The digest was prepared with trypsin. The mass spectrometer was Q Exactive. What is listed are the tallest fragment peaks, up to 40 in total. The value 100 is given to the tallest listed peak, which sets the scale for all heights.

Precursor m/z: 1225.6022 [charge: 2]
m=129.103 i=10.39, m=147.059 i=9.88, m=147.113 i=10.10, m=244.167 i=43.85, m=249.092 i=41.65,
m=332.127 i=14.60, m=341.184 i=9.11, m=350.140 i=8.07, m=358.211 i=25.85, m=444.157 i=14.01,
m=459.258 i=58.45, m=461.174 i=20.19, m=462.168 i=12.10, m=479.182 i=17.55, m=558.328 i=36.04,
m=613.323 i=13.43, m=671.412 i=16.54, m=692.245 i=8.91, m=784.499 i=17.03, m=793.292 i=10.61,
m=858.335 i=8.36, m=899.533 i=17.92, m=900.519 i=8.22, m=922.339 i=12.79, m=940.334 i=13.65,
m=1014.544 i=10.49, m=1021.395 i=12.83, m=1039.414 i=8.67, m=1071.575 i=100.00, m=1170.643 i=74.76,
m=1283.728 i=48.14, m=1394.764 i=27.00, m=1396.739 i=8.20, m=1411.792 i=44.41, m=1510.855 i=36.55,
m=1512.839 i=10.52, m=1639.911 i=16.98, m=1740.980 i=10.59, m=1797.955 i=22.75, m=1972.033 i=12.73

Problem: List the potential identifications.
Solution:
  M(+15.99)TTEC(+71.04)GTEVQIVGDDLLVTNPK	90%

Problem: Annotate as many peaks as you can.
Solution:
y1-H2O: 129.103
y1: 147.113
y2: 244.167
b2: 249.092
b3-H2O: 332.127
y3-NH3: 341.184
b3: 350.140
y3: 358.211
y4: 459.258
b4-H2O: 461.174
int(TEC(+71.04)G): 462.168
b4: 479.182
y5: 558.328
y6: 671.412
b6-H2O: 692.245
y7: 784.499
b7-H2O: 793.292
y8: 899.533
b8-H2O: 922.339
y9: 1014.544
b9-H2O: 1021.395
b9: 1039.414
y10: 1071.575
y11: 1170.643
y12: 1283.728
y13-NH3: 1394.764
y13: 1411.792
y14: 1510.855
y15: 1639.911
y17: 1797.955
y18: 1972.033

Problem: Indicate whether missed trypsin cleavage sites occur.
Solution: It has none.

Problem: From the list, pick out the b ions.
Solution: b2, b3, b4 and b9.

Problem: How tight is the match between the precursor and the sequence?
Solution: Compared with the calculated m/z (1225.5931), the error amounts to +7.4 ppm.